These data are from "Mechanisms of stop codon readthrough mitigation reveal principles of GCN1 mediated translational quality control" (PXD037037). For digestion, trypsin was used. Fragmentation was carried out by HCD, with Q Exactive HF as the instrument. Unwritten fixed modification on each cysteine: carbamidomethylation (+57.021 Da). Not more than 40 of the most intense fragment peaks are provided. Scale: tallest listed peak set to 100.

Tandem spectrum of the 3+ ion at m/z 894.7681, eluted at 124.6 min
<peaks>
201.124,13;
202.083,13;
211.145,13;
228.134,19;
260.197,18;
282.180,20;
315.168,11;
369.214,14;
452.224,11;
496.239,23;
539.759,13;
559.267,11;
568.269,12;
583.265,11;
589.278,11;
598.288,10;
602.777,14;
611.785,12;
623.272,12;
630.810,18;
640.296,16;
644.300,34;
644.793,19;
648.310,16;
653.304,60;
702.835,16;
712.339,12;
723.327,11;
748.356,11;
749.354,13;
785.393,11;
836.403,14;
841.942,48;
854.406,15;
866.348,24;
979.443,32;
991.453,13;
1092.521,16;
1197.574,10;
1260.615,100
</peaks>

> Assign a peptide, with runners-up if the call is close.
* NSLHMGTIHSGSTVPAILNEMETDK - firm, 99%

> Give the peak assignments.
y5 = 623.272, y7 = 866.348, y8 = 979.443, y9 = 1092.521, y11 = 1260.615, y11²⁺ = 630.810, b2 = 202.083, b3 = 315.168, b4 = 452.224, b5 = 583.265, b6 = 640.296, b8 = 854.406, b9²⁺ = 496.239, b10²⁺ = 539.759, b11²⁺ = 568.269, b12²⁺ = 611.785, b7-H2O = 723.327, b8-H2O = 836.403, b11-H2O²⁺ = 559.267, b12-H2O²⁺ = 602.777, b13-H2O²⁺ = 653.304, b14-H2O²⁺ = 702.835, SL internal = 201.124, LN internal = 228.134, PAI internal = 282.180, TVPA internal = 369.214

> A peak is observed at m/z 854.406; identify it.
The m/z 854.406 peak is b8, meaning the first 8 residues (NSLHMGTI), charge 1+.

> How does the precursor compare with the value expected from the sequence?
Theoretical m/z 894.7669; mass error +1.3 ppm.

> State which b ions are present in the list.
b2, b3, b4, b5, b6, b8, b9, b10, b11 and b12.